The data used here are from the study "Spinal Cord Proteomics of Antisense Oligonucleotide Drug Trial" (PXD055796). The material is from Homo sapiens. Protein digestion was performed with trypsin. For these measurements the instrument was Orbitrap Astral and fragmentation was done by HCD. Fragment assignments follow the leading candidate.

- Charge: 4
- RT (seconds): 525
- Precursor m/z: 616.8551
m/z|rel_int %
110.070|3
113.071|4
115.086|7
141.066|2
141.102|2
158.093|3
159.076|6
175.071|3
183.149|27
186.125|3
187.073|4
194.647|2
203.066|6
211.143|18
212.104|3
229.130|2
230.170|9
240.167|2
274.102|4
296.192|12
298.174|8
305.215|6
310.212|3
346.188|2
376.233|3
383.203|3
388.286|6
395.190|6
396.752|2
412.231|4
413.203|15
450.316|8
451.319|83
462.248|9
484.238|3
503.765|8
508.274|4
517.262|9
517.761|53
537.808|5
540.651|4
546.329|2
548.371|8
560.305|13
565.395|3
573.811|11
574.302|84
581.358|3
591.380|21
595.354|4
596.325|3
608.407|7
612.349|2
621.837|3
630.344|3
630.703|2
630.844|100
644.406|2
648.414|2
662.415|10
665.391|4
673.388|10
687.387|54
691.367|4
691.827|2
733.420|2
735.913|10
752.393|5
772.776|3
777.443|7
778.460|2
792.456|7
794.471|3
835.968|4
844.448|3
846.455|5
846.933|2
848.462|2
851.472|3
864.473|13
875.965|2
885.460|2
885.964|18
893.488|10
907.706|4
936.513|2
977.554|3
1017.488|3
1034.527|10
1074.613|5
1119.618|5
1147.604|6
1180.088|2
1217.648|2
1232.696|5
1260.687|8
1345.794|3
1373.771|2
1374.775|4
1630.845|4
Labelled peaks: y1 +K[+304.2071] (451.319), y2 +R[+0.9840] (608.407), y4 +DA (794.471), y7(2+) +PLS (546.329), b3 +[+304.2071]-RDD (691.367), b3(2+) (346.188), b7 (1034.527), b7(2+) (517.761), b8 +L (1147.604), b8(2+) (574.302), b9 +L (1260.687), b9(2+) (630.844), b10 +L (1373.771), b10(2+) (687.387), b11(2+) +P (735.913), b12(2+) +L (792.456), b13(2+) +S (835.968), b14(2+) +D (893.488), y2-NH3 (591.380), y2-NH3(2+) (296.192), y3-NH3 (662.415), y4-NH3 (777.443), y5-NH3 (864.473), y6-NH3 (977.554), y7-NH3 (1074.613), y7-NH3(2+) (537.808), y15-NH3(2+) (936.513), b7-NH3 (1017.488), b9-H2O(2+) (621.837), p-H2O(4+) (612.349), p(2+) (1232.696), int GT-H2O (141.066), int GT (159.076), int SD-CO (175.071), int LP-CO (183.149), int DA (187.073), int SD (203.066), int LP (211.143), int AR[+0.9840] (229.130), int DGT (274.102), int PLS (298.174), int PLSD (413.203), int PLSDA (484.238), cleaved tag (305.215), b10 iso1 (1374.775)
Candidates, best first: {"[+304.2071]-RDDGTGQLLLPLSDAR[+0.9840]K[+304.2071]": "strong"}
Mods: a TMTpro tag on the N-terminus, citrullination on R16 and a TMTpro tag on K17
Theoretical neutral mass: 2463.3942 Da
Residues the ladder does not order: R1-D3, G4-Q7